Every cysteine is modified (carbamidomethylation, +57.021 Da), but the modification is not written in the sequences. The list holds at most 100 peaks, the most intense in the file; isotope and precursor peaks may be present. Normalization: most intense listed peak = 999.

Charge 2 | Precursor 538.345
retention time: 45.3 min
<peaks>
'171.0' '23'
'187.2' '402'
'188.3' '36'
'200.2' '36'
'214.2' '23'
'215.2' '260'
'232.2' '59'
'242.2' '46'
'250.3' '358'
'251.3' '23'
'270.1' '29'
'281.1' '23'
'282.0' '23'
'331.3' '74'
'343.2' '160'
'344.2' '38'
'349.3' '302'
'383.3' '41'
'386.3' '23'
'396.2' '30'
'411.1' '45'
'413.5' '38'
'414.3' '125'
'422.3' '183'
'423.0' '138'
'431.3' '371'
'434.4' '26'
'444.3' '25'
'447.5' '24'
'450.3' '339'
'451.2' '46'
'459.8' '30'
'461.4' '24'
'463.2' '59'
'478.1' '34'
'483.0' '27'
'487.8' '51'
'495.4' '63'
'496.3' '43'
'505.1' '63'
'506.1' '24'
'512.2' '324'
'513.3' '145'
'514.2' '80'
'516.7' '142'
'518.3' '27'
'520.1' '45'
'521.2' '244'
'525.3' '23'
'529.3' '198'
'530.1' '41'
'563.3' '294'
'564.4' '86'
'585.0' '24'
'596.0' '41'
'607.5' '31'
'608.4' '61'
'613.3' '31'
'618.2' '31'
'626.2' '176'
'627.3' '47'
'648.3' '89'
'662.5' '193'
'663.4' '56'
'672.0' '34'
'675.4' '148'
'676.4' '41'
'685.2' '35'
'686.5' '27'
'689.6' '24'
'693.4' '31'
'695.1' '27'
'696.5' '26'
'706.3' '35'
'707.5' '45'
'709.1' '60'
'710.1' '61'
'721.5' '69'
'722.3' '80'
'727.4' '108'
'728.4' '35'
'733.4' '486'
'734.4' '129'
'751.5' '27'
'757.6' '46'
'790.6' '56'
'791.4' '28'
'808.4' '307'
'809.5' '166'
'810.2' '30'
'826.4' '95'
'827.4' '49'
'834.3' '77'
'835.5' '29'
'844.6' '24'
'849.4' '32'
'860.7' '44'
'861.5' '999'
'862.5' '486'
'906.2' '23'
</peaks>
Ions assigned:
mz,ion
250.3,y2+
349.3,y3+
450.3,y4+
563.3,y5+
662.5,y6+
733.4,y7+
861.5,y8+
431.3,y8++
215.2,b2+
343.2,b3+
414.3,b4+
626.2,b6+
727.4,b7+
826.4,b8+
232.2,y2-H2O+
422.3,y8-H2O++
396.2,b4-H2O+
495.4,b5-H2O+
608.4,b6-H2O+
808.4,b8-H2O+
187.2,a2+
386.3,a4+
529.3,prec-H2O++
451.2,y4+ iso1
564.4,y5+ iso1
627.3,b6+ iso1
663.4,y6+ iso1
728.4,b7+ iso1
734.4,y7+ iso1
827.4,b8+ iso1
862.5,y8+ iso1
Matches:
- TIQAVLTVPK(+6)	firm
Mods: a heavy SILAC label on K10
Molecular formula: C43[13C]6H88N12O14
Theoretical neutral mass: 1074.6744 Da
Matched intensity: 64%
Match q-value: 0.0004
Source protein: Pigment epithelium-derived factor (Serpinf1, P97298)
Species: Mus musculus
Measured neutral mass: 1074.675 Da

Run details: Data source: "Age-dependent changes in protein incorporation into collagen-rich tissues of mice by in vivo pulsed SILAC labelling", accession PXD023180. The biological source of the sample is Mus musculus. Sample details: treatment: pulsed SILAC heavy lysine diet. Digestion was done with trypsin. Method used for fragmentation: CID. Expect fragment mass errors of up to 0.5 m/z.